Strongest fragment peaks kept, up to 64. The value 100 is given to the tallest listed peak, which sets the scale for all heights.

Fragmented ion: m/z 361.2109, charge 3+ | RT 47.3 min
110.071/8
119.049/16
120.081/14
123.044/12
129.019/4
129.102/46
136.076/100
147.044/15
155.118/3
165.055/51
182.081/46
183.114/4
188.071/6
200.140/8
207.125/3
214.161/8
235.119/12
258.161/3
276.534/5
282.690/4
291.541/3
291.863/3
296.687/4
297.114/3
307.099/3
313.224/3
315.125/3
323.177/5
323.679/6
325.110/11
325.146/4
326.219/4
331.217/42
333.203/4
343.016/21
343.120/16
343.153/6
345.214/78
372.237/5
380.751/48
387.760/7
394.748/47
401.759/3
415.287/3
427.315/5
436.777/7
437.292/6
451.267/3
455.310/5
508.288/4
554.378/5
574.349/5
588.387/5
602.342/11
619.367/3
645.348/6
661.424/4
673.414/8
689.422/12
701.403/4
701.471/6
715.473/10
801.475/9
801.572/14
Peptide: AKIFRGQVY
Probability: 0.98
Mods: none
Chemical formula: C51H80N14O12
Precursor mass error: +2.6 ppm
Matched intensity: 23%
Bonds covered: 5 of 8
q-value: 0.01
Residues the ladder does not order: A1-K2, F4-G6
What each peak is: 136.076 -> immonium Y; 182.081 -> y1; 120.081 -> immonium F; 801.475 -> b7; 200.140 -> b2; 673.414 -> b6; 183.114 -> b2-NH3; 313.224 -> b3

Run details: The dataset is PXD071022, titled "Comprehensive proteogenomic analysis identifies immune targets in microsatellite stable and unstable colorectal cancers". The sample originates from Homo sapiens. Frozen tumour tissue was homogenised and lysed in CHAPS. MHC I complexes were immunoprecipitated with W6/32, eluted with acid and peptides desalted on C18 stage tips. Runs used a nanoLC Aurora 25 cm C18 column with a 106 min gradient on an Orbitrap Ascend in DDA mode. Take into account that no protease digestion was applied to these peptides. Mass spectrometer used: Orbitrap Ascend.